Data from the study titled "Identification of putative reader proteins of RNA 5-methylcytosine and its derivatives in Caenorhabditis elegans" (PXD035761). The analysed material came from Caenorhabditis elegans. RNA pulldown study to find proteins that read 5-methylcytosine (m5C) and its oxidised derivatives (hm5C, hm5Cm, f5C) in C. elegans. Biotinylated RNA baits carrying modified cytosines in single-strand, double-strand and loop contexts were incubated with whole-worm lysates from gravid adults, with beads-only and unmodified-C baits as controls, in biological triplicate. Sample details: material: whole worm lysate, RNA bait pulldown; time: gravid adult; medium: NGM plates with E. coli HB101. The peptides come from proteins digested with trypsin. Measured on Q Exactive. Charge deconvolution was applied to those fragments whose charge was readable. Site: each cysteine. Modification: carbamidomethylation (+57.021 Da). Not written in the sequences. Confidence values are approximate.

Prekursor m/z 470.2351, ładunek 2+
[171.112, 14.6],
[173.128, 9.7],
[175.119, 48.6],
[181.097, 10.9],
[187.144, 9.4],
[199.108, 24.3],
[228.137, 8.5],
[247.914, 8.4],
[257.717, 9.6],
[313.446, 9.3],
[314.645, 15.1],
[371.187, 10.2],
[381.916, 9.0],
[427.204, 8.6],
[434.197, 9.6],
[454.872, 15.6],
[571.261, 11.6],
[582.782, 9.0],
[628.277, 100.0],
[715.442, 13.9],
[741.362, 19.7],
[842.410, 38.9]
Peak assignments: 175.119 [y1]; 434.197 [y4]; 571.261 [y5]; 628.277 [y6]; 314.645 [y6(2+)]; 741.362 [y7]; 371.187 [y7(2+)]; 842.410 [y8]; 199.108 [b2]; 181.097 [b2-18]; 171.112 [a2]
Possible sequences:
  PTIGHGSDR, 99%
Modifications: none
Calculated mass: 938.4570 Da
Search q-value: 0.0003
Taxon: Caenorhabditis elegans
Measured neutral mass: 938.456 Da
Stretches of unproven order: G6-D8